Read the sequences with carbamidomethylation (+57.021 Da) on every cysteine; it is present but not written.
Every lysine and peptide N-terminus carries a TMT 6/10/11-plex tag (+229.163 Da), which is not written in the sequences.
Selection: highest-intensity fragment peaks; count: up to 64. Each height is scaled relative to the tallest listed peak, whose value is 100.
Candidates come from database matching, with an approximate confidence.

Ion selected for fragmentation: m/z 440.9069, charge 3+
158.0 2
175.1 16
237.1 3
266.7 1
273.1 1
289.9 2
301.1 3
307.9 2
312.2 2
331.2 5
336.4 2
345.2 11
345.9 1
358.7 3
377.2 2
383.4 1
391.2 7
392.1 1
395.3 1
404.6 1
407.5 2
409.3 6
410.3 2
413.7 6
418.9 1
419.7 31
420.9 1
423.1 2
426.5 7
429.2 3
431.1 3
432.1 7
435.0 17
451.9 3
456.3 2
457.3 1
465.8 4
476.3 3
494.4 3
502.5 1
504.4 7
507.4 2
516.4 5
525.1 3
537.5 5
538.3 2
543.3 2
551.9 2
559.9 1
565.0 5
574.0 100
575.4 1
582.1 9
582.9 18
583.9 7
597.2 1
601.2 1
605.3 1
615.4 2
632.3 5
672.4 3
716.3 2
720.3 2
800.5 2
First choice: SRSEQLTDR
Confidence: secure
Not ruled out: none close
Mods: only the fixed ones
Formula: C50[13C]4H94N17[15N]O20
Monoisotopic mass: 1319.6996 Da
Mass error: -0.6 ppm
Explained intensity: 50%
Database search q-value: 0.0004
Taxon: Homo sapiens
Order not shown by the fragments: S1-E4
Annotation: 175.1 = y1; 391.2 = y3; 504.4 = y4; 632.3 = y5; 345.2 = b4²⁺; 409.3 = b5²⁺; 465.8 = b6²⁺; 516.4 = b7²⁺; 574.0 = b8²⁺; 543.3 = b3-NH3; 435.0 = precursor-H2O³⁺; 392.1 = y3 isotope

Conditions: Sampled organism(s): Homo sapiens. Digestion: trypsin. Fragmentation was carried out by CID, with Orbitrap Fusion Lumos as the instrument. Fragment masses are of low resolution, good to about 0.5 m/z.